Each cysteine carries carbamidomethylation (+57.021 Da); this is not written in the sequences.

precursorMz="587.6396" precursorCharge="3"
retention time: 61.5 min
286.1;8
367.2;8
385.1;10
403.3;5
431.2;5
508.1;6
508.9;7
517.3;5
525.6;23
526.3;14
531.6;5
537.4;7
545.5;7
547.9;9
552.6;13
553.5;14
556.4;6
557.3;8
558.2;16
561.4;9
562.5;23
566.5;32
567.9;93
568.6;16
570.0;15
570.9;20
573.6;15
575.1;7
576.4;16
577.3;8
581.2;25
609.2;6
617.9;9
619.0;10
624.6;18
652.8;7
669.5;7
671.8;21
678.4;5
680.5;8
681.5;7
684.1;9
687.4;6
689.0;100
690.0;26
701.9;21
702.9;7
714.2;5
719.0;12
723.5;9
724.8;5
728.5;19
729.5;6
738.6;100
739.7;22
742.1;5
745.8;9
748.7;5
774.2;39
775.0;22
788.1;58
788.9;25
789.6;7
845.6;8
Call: ADVVESWIGEKEASLK
Confidence: good, 90%
Not ruled out: none
Mods: none
Monoisotopic mass: 1759.8992 Da
Mass error: -1.3 ppm
Share of listed intensity explained: 29%
Cleavages seen: 6 of 15
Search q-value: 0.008
Precursor neutral mass: 1759.897 Da
Stretches of unproven order: S6-I8, G9-K16
Marked peaks:
286.1;8 "b3"
367.2;8 "b4-H2O"
385.1;10 "b4"
403.3;5 "n/a"
431.2;5 "y8(2+)"
508.1;6 "n/a"
508.9;7 "n/a"
517.3;5 "n/a"
525.6;23 "n/a"
526.3;14 "n/a"
531.6;5 "n/a"
537.4;7 "n/a"
545.5;7 "n/a"
547.9;9 "n/a"
552.6;13 "n/a"
553.5;14 "n/a"
556.4;6 "n/a"
557.3;8 "n/a"
558.2;16 "n/a"
561.4;9 "n/a"
562.5;23 "n/a"
566.5;32 "n/a"
567.9;93 "n/a"
568.6;16 "n/a"
570.0;15 "n/a"
570.9;20 "n/a"
573.6;15 "n/a"
575.1;7 "n/a"
576.4;16 "n/a"
577.3;8 "n/a"
581.2;25 "n/a"
609.2;6 "n/a"
617.9;9 "n/a"
619.0;10 "n/a"
624.6;18 "y11(2+)"
652.8;7 "n/a"
669.5;7 "n/a"
671.8;21 "n/a"
678.4;5 "n/a"
680.5;8 "n/a"
681.5;7 "n/a"
684.1;9 "n/a"
687.4;6 "n/a"
689.0;100 "y12(2+)"
690.0;26 "n/a"
701.9;21 "n/a"
702.9;7 "n/a"
714.2;5 "n/a"
719.0;12 "n/a"
723.5;9 "n/a"
724.8;5 "n/a"
728.5;19 "n/a"
729.5;6 "n/a"
738.6;100 "y13(2+)"
739.7;22 "n/a"
742.1;5 "n/a"
745.8;9 "n/a"
748.7;5 "n/a"
774.2;39 "n/a"
775.0;22 "n/a"
788.1;58 "y14(2+)"
788.9;25 "n/a"
789.6;7 "n/a"
845.6;8 "y15(2+)"

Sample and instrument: The peptides result from digestion with trypsin. MS2 fragmentation method: CID. Fragments were measured at unit resolution, so match them within 0.5 m/z.